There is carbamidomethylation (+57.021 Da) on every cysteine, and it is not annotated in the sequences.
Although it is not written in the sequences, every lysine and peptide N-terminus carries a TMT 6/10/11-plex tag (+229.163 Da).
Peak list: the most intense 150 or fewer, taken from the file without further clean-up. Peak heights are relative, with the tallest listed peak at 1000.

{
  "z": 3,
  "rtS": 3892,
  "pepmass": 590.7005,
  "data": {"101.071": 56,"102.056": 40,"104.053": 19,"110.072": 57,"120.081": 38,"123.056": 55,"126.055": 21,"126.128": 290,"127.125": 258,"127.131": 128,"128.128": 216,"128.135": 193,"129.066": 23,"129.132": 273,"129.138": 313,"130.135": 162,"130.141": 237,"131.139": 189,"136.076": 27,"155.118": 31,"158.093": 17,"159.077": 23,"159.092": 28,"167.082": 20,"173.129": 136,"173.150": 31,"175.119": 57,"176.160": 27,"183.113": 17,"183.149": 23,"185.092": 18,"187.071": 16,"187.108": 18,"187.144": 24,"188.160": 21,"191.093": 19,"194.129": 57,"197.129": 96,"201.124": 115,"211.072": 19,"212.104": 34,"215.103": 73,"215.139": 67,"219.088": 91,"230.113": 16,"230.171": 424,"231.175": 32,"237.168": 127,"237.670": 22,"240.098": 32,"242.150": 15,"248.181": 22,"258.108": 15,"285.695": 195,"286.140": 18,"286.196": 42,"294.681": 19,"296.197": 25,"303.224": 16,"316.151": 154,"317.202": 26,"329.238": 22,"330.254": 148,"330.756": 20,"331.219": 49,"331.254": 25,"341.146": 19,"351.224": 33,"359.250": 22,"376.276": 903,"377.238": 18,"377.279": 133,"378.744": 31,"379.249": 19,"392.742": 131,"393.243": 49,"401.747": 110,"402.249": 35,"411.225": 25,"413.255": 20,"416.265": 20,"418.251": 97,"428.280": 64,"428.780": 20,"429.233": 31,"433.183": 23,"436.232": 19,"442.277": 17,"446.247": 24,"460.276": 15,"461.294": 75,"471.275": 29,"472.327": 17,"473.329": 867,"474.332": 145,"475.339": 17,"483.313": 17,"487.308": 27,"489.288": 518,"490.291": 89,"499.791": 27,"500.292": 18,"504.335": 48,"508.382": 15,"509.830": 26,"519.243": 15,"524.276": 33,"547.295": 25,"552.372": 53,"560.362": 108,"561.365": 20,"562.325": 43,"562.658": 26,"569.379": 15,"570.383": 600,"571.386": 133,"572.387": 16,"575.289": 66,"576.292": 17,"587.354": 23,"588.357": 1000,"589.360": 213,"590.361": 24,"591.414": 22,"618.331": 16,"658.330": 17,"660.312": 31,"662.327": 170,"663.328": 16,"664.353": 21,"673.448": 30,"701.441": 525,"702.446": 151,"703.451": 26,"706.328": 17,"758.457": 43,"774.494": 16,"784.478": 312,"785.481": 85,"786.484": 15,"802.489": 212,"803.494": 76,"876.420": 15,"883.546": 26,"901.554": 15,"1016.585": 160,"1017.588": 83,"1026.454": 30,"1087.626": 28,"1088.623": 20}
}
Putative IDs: {"TSAVLTVDALPPK": "99%"}
Modified residues: only the fixed ones
Chemical formula: C75[13C]8H142N16[15N]2O23
Mass error: +5.2 ppm
Bonds covered: 12 of 12
Protein's organism: Mus musculus
Ions assigned: 376.276 y1, 473.329 y2, 237.168 y2^2, 570.383 y3, 285.695 y3^2, 331.219 b1, 418.251 b2, 489.288 b3, 588.357 b4, 701.441 b5, 802.489 b6, 901.554 b7, 1016.585 b8, 1087.626 b9, 359.250 y1-NH3, 552.372 y3-H2O, 471.275 b3-H2O, 784.478 b6-H2O, 883.546 b7-H2O, 303.224 a1, 461.294 a3, 560.362 a4, 673.448 a5, 774.494 a6, 159.077 internal SA, 173.129 internal TV-CO, 183.113 internal TV-H2O, 187.071 internal DA, 187.108 internal VD-CO, 187.144 internal LT-CO, 197.129 internal LT-H2O, 201.124 internal TV, 215.103 internal VD, 215.139 internal LT, 286.140 internal VDA, 316.151 internal TVD, 429.233 internal LTVD, 230.171 tag ion, 126.128 reporter, 127.125 reporter, 127.131 reporter, 128.128 reporter, 128.135 reporter, 129.132 reporter, 129.138 reporter, 130.135 reporter, 130.141 reporter, 131.139 reporter, 231.175 tag ion+i, 237.670 y2^2+i, 286.196 y3^2+i, 377.279 y1+i, 474.332 y2+i, 475.339 y2+2i, 490.291 b3+i, 561.365 a4+i, 571.386 y3+i, 572.387 y3+2i, 589.360 b4+i, 590.361 b4+2i, 702.446 b5+i, 703.451 b5+2i, 785.481 b6-H2O+i, 786.484 b6-H2O+2i, 803.494 b6+i, 1017.588 b8+i, 1088.623 b9+i

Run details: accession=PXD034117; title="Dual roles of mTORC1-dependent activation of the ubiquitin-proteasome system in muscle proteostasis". Source species: Mus musculus. The sample: material: skeletal muscle. Peptides were produced with trypsin as the protease. Spectrometer: Q Exactive HF.